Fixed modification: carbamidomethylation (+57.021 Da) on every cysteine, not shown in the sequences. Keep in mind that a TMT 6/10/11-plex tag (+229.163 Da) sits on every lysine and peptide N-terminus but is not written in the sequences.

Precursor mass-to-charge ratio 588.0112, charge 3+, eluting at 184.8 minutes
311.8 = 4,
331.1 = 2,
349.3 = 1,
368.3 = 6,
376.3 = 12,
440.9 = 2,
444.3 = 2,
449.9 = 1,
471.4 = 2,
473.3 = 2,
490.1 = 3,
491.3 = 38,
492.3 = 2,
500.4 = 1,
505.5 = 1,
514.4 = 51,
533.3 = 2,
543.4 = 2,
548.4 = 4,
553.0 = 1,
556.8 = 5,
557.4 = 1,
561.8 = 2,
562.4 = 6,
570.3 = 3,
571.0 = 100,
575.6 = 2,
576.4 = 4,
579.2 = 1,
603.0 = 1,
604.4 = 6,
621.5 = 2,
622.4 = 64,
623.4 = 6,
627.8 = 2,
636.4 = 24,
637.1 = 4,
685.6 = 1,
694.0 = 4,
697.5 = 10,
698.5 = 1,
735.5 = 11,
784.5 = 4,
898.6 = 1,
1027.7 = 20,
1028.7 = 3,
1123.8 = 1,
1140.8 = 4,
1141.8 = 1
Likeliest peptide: LQLLSNEIMDK - 99%
Intensity explained: 87%
Bond coverage: 8 of 10
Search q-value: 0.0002
Residues whose order the peaks leave open: L1-Q2
Matched peaks:
311.8 = 4 "y3 2+",
331.1 = 2 "?",
349.3 = 1 "?",
368.3 = 6 "y4 2+",
376.3 = 12 "y1",
440.9 = 2 "?",
444.3 = 2 "?",
449.9 = 1 "?",
471.4 = 2 "b2",
473.3 = 2 "?",
490.1 = 3 "?",
491.3 = 38 "y2",
492.3 = 2 "y2 isotope",
500.4 = 1 "?",
505.5 = 1 "?",
514.4 = 51 "b7 2+",
533.3 = 2 "y7 2+",
543.4 = 2 "?",
548.4 = 4 "?",
553.0 = 1 "?",
556.8 = 5 "?",
557.4 = 1 "?",
561.8 = 2 "?",
562.4 = 6 "?",
570.3 = 3 "?",
571.0 = 100 "b8 2+",
575.6 = 2 "?",
576.4 = 4 "?",
579.2 = 1 "?",
603.0 = 1 "?",
604.4 = 6 "y3-H2O",
621.5 = 2 "?",
622.4 = 64 "y3",
623.4 = 6 "y3 isotope",
627.8 = 2 "?",
636.4 = 24 "b9 2+",
637.1 = 4 "?",
685.6 = 1 "?",
694.0 = 4 "b10 2+",
697.5 = 10 "b4",
698.5 = 1 "b4 isotope",
735.5 = 11 "y4",
784.5 = 4 "b5",
898.6 = 1 "b6",
1027.7 = 20 "b7",
1028.7 = 3 "b7 isotope",
1123.8 = 1 "?",
1140.8 = 4 "b8",
1141.8 = 1 "b8 isotope"

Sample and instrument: The sample was prepared from Homo sapiens. Sample conditions: run type: fraction series; strain: Jurkat; material: cells; health: T-cell acute lymphoblastic leukemia cell line; time: 4 hours; tmt channels: vehicle (DMSO) x3, ALV1 1 µM, ALV2 1 µM; fraction: 16. The digestion used trypsin. For these measurements the instrument was Orbitrap Fusion Lumos and fragmentation was done by CID. Expect fragment mass errors of up to 0.5 m/z.